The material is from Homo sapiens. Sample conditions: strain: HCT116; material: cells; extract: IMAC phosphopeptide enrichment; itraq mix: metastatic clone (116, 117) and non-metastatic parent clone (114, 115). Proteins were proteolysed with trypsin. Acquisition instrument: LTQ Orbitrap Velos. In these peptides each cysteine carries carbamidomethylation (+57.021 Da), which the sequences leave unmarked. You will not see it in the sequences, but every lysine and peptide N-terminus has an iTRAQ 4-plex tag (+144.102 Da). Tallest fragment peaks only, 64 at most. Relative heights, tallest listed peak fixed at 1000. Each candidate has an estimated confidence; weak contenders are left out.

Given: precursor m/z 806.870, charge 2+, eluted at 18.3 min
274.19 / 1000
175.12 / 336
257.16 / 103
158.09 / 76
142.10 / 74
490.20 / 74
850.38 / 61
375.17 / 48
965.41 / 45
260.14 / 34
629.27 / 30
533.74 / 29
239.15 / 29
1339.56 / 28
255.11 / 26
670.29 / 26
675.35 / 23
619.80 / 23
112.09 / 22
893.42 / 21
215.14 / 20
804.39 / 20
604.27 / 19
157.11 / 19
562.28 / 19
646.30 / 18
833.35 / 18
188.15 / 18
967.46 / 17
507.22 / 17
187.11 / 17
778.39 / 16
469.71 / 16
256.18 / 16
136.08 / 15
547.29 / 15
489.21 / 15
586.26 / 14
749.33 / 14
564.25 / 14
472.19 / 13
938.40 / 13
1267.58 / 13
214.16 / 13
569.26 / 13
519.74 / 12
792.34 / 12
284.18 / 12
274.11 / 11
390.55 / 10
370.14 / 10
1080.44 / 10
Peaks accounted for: 175.12 (y1 +R) | 274.19 (y2 +V) | 547.29 (y5 +ASD) | 675.35 (y6 +Q) | 804.39 (y7 +E) | 967.46 (y8 +Y) | 562.28 (y9++ +R) | 619.80 (y10++ +D) | 260.14 (b1 +D) | 375.17 (b2 +D) | 490.20 (b3 +D) | 646.30 (b4 +R) | 938.40 (b6 +YE) | 469.71 (b6++) | 533.74 (b7++ +Q) | 569.26 (b8++ +A) | 1339.56 (b10 +SD) | 670.29 (b10++) | 157.11 (y1-H2O) | 158.09 (y1-NH3) | 256.18 (y2-H2O) | 257.16 (y2-NH3) | 472.19 (b3-H2O) | 629.27 (b4-NH3) | 792.34 (b5-NH3) | 564.25 (internal DRYE) | 112.09 (immonium R-NH3) | 136.08 (immonium Y)
ID: DDDRYEQASDVR (99%)
Theoretical neutral mass: 1611.7247 Da | Matched intensity: 80% | Bonds covered: 10 of 11 | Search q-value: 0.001 | From protein: Transcription initiation factor TFIID subunit 4 (TAF4, O00268) | Position in protein: 930-941 | Measured neutral mass: 1611.725 Da | Order taken from the database: S9-D10